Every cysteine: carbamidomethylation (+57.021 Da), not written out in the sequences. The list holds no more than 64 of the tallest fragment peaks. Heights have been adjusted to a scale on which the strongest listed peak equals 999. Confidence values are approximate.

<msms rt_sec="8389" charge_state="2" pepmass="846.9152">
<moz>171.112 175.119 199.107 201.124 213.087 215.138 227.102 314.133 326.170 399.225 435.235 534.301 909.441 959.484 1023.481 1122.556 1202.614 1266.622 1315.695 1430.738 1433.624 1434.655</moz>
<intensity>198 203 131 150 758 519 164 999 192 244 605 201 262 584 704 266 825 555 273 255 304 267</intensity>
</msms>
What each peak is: 175.12 is y1 +R | 435.24 is y3 +PY | 534.30 is y4 +V | 909.44 is y7 +LDM(ox) | 1023.48 is y8 +N | 1122.56 is y9 +V | 1266.62 is y11 +GS | 199.11 is b2 +TP | 314.13 is b3 +D | 959.48 is y8-CH4SO | 1202.61 is y11-CH4SO | 1315.70 is y12-CH4SO | 171.11 is a2 | 213.09 is internal PD | 326.17 is internal PDL
Candidates:
#1 TPDLGSVNLDM(ox)VPYR (0.99)
Formula: C73H117N19O25S
Calculated monoisotopic mass: 1691.8189 Da
Precursor error: -1.8 ppm
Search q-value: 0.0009

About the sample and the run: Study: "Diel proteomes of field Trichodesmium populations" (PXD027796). Recorded for this sample: organism: Trichodesmium; material: colonies of mixed morphology; setting: open ocean surface, subtropical Atlantic; extract: SDS protein extract, tryptic digest. Protease: trypsin. These spectra were measured on Q Exactive HF.